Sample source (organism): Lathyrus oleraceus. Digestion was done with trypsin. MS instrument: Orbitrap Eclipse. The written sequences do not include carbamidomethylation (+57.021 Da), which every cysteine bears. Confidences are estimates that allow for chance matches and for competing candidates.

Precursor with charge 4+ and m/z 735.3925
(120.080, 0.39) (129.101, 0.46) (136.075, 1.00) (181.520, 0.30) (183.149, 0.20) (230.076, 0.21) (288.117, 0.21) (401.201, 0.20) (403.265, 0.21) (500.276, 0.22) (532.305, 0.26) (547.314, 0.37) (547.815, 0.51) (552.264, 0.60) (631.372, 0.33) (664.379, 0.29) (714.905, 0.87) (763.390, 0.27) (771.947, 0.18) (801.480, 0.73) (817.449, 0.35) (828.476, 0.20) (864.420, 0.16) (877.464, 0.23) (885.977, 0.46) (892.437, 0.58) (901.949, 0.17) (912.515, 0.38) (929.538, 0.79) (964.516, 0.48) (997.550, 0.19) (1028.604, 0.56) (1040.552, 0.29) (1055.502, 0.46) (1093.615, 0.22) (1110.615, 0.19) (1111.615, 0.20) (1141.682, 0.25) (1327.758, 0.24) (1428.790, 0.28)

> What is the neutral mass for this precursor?
The neutral mass is 2937.541 Da, from (m/z − 1.00728) × 4.

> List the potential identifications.
IKEAGTYEYLDNITGELVQGIVEAGKK
Conf.: 99%

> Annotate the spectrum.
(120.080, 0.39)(?) (129.101, 0.46)(y1-H2O) (136.075, 1.00)(immonium Y) (181.520, 0.30)(?) (183.149, 0.20)(?) (230.076, 0.21)(internal-DN) (288.117, 0.21)(internal-TGE) (401.201, 0.20)(internal-ITGE) (403.265, 0.21)(y4) (500.276, 0.22)(?) (532.305, 0.26)(y5) (547.314, 0.37)(?) (547.815, 0.51)(?) (552.264, 0.60)(?) (631.372, 0.33)(y6) (664.379, 0.29)(y13^2) (714.905, 0.87)(y14^2) (763.390, 0.27)(b7) (771.947, 0.18)(?) (801.480, 0.73)(y8) (817.449, 0.35)(?) (828.476, 0.20)(y16^2) (864.420, 0.16)(?) (877.464, 0.23)(y17-NH3^2) (885.977, 0.46)(y17^2) (892.437, 0.58)(b8) (901.949, 0.17)(?) (912.515, 0.38)(y9-NH3) (929.538, 0.79)(y9) (964.516, 0.48)(?) (997.550, 0.19)(?) (1028.604, 0.56)(y10) (1040.552, 0.29)(?) (1055.502, 0.46)(b9) (1093.615, 0.22)(?) (1110.615, 0.19)(?) (1111.615, 0.20)(?) (1141.682, 0.25)(y11) (1327.758, 0.24)(y13) (1428.790, 0.28)(y14)

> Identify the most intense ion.
m/z 136.075 = immonium Y; the immonium ion of tyrosine.